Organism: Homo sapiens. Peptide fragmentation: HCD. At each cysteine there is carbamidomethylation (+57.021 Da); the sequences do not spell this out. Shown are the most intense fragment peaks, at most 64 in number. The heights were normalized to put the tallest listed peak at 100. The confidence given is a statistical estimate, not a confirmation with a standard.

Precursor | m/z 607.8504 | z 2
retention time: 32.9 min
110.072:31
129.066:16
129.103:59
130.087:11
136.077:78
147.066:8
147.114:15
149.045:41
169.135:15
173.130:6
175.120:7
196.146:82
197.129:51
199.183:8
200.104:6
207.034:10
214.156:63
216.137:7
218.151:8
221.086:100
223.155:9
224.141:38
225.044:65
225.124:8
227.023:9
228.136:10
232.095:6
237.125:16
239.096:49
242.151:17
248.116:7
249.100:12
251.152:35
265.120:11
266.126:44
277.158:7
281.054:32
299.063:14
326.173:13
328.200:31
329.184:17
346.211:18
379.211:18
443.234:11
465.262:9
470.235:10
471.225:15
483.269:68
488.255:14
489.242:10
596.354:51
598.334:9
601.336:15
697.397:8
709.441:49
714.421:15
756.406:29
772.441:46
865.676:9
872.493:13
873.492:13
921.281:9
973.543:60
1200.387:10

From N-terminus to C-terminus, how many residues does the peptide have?
10 residues.

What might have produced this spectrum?
QITYLIHQAK
Posterior probability: 0.99

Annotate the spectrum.
110.072 (imm H); 129.103 (y1-H2O); 130.087 (y1-NH3); 136.077 (imm Y); 147.114 (y1); 214.156 (a2); 218.151 (y2); 224.141 (b2-H2O); 225.124 (b2-NH3); 242.151 (b2); 326.173 (b3-NH3); 328.200 (y3-H2O); 329.184 (y3-NH3); 346.211 (y3); 379.211 (internal IHQ); 465.262 (y4-H2O); 483.269 (y4); 488.255 (b4-H2O); 489.242 (b4-NH3); 596.354 (y5); 601.336 (b5-H2O); 709.441 (y6); 714.421 (b6-H2O); 973.543 (y8)

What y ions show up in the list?
y1, y2, y3, y4, y5, y6 and y8.